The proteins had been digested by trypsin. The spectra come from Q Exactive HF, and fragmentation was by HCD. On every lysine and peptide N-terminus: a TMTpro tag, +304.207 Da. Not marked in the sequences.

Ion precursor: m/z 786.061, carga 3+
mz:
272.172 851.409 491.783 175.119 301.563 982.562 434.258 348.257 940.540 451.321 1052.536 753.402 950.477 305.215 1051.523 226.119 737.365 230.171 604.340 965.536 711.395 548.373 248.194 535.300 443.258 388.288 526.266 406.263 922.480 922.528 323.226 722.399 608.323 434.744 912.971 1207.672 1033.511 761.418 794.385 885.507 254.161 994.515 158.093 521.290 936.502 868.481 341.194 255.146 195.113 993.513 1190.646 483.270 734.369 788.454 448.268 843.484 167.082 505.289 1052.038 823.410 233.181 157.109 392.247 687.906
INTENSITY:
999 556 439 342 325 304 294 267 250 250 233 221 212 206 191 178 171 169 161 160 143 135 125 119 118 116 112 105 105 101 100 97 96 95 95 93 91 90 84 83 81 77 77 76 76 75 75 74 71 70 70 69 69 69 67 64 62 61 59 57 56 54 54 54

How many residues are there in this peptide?
19 residues in total.

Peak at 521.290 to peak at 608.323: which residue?
The residue matching the gap of 87.033 is serine (S), residue mass 87.032.

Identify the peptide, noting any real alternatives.
ESSEGGVTPQPPPRPPS(+79.97)PR
Conf.: 99%

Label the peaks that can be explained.
y1 +R = 175.12 | y2 +P = 272.17 | b1 +E = 434.26 | b2 +S = 521.29 | b3 +S = 608.32 | b4 +E = 737.37 | b5 +G = 794.39 | b6 +G = 851.41 | b7 +V = 950.48 | b8 +T = 1051.52 | y1-H2O = 157.11 | y1-NH3 = 158.09 | y2-H2O = 254.16 | y2-NH3 = 255.15 | y3-H3PO4 = 341.19 | y5-H3PO4 = 535.30 | y7-H3PO4 = 788.45 | y8-H3PO4 = 885.51 | y8-H3PO4++ = 443.26 | y9-H3PO4 = 982.56 | y9-H3PO4++ = 491.78 | y11-H3PO4 = 1207.67 | y11-H3PO4++ = 604.34 | y15-H3PO4++ = 761.42 | y18-H3PO4++ = 912.97 | b8-H2O = 1033.51 | a1 = 406.26 | a6 = 823.41 | a7 = 922.48 | p-H3PO4+++ = 753.40 | PP internal = 195.11 | PQ internal = 226.12 | PPPR internal = 448.27 | whole tag = 305.22

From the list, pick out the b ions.
b1, b2, b3, b4, b5, b6, b7 and b8.

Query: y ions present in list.
y1 and y2.

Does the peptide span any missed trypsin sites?
It has none.

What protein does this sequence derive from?
SH3 and multiple ankyrin repeat domains protein 1 (Shank1, D3YZU1), residues 1370 to 1388.